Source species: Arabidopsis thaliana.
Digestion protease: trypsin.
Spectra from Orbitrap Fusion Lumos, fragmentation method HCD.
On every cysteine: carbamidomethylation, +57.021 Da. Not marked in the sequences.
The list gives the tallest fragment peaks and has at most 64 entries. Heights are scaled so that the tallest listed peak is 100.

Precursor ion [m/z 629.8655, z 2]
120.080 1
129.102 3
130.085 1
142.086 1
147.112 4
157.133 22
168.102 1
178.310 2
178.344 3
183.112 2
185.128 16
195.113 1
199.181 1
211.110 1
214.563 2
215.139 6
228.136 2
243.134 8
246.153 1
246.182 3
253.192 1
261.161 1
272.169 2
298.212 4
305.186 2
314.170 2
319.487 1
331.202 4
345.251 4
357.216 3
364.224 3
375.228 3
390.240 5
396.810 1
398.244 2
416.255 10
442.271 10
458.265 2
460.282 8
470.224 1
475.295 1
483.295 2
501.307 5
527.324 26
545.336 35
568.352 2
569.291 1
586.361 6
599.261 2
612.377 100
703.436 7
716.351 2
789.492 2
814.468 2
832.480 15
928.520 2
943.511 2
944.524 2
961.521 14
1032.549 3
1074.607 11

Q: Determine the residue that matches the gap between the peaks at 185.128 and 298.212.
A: With a residue mass of 113.084, leucine or isoleucine (L/I) matches the gap of 113.084.

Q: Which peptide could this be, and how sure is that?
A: AILEEGTTVVVK
Conf.: 99%

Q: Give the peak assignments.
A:
ion	m/z
y1-H2O+	129.102
y1-NH3+	130.085
y1+	147.112
a2+	157.133
b2+	185.128
y2+	246.182
b3+	298.212
y3+	345.251
y7+	703.436
y8-H2O+	814.468
y8+	832.480
y9-H2O+	943.511
y9+	961.521
y10+	1074.607

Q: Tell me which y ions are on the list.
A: y1, y2, y3, y7, y8, y9 and y10.

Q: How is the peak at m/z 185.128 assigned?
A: You are looking at b2+ at m/z 185.128, which corresponds to the first 2 residues (AI), charge 1+.

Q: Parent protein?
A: Probable inactive receptor kinase At3g08680 (At3g08680, Q9C9Y8), residues 358 to 369; it is shared, with other genes numbering 1.